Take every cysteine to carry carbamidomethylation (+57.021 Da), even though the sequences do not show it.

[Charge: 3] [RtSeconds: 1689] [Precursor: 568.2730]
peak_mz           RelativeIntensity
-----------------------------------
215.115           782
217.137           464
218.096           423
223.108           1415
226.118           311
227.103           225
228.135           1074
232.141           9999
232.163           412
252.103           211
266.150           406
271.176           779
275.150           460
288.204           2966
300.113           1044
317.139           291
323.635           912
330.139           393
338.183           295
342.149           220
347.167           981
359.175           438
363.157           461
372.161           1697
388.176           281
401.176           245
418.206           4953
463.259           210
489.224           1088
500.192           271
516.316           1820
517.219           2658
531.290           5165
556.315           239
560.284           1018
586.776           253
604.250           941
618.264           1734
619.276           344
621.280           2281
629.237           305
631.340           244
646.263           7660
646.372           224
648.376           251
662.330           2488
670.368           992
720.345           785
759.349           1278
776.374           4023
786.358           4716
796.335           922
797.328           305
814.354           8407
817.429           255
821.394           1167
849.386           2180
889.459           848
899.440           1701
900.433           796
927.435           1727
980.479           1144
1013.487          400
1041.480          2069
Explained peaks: 215.115 = y2-NH3, 227.103 = int. EP, 228.135 = int. LN, 232.141 = y2, 266.150 = y5^2, 300.113 = b2-NH3, 317.139 = b2, 323.635 = b5^2, 330.139 = y3-NH3, 347.167 = y3, 359.175 = int. LNM, 363.157 = b6-H2O^2, 372.161 = b6^2, 388.176 = b3, 401.176 = y4-NH3, 418.206 = y4, 489.224 = a4, 500.192 = b4-NH3, 517.219 = b4, 531.290 = y5, 618.264 = a5, 629.237 = b5-NH3, 646.263 = b5, 662.330 = y6, 759.349 = y7-NH3, 776.374 = y7, 786.358 = a7, 796.335 = b7-H2O, 797.328 = b7-NH3, 814.354 = b7, 889.459 = y8, 899.440 = a8, 927.435 = b8, 1013.487 = a9, 1041.480 = b9
Rank 1: CRAEEPALNMLADGR - 99%
Formula: C68H115N23O24S2 | Explained intensity: 76%

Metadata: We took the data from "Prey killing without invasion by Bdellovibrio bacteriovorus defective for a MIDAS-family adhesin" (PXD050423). The sample: organism: Escherichia coli prey with Bdellovibrio bacteriovorus predator; strain: B. bacteriovorus HD100 Δbd0875 on E. coli S17-1; material: empty bdelloplasts enriched by Percoll gradient; genotype: predator deletion of bd0875 (MIDAS adhesin). Digestion was done with trypsin. Acquisition details: instrument Q Exactive, fragmentation HCD.